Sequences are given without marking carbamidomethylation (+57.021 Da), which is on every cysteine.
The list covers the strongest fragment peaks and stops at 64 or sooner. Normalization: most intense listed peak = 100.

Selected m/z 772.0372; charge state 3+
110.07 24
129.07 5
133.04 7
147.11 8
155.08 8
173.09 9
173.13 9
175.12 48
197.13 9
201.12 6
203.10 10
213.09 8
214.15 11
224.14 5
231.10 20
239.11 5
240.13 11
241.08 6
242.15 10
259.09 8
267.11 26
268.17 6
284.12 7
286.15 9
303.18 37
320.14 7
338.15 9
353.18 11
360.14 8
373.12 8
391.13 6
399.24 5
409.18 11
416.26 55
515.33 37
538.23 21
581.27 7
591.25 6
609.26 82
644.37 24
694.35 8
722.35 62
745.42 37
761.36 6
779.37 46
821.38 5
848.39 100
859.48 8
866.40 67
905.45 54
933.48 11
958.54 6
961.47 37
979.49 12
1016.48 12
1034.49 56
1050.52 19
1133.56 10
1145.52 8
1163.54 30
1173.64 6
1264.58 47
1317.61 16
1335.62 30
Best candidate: HEAAEALGSIATEECTEVLQR (prob. 99%)
Mods: only the fixed ones
Formula: C95H156N28O37S
Error: -0.4 ppm
Backbone bonds with an ion: 19 of 20
Measured neutral mass: 2313.090 Da
Order not fixed by the main ion series: H1-E2
Identified fragments: imm(H) 110.07; imm(C(cam)) 133.04; AT-H2O internal 155.08; AT internal 173.09; SI-CO internal 173.13; y1+ 175.12; SI internal 201.12; TE-CO internal 203.10; TE-H2O internal 213.09; LQ-CO internal 214.15; TE internal 231.10; a2+ 239.11; EE-H2O internal 241.08; LQ internal 242.15; EE internal 259.09; b2+ 267.11; y2-NH3+ 286.15; y2+ 303.18; b3-H2O+ 320.14; b3+ 338.15; TEE internal 360.14; ECT-H2O internal 373.12; ECT internal 391.13; y3-NH3+ 399.24; b4+ 409.18; y3+ 416.26; y4+ 515.33; b5+ 538.23; a6+ 581.27; b6-H2O+ 591.25; b6+ 609.26; y5+ 644.37; a7+ 694.35; b7+ 722.35; y6+ 745.42; b8-H2O+ 761.36; b8+ 779.37; b9-H2O+ 848.39; b9+ 866.40; y7+ 905.45; b10-H2O+ 961.47; b10+ 979.49; y8-H2O+ 1016.48; y8+ 1034.49; b11+ 1050.52; b12-H2O+ 1133.56; y9-H2O+ 1145.52; y9+ 1163.54; y10+ 1264.58; y11-H2O+ 1317.61; y11+ 1335.62

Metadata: Organisms in this study: Spodoptera frugiperda and Trichoplusia ni. Experimental condition: strain: Sf21; material: cells; extract: tryptic peptides, high pH reversed-phase prefractionated; method: MaxQuant Andromeda peak list, HCD FTMS. The digest was prepared with trypsin. Multiply charged fragments may be listed at their singly charged m/z, since the data were charge-deconvoluted.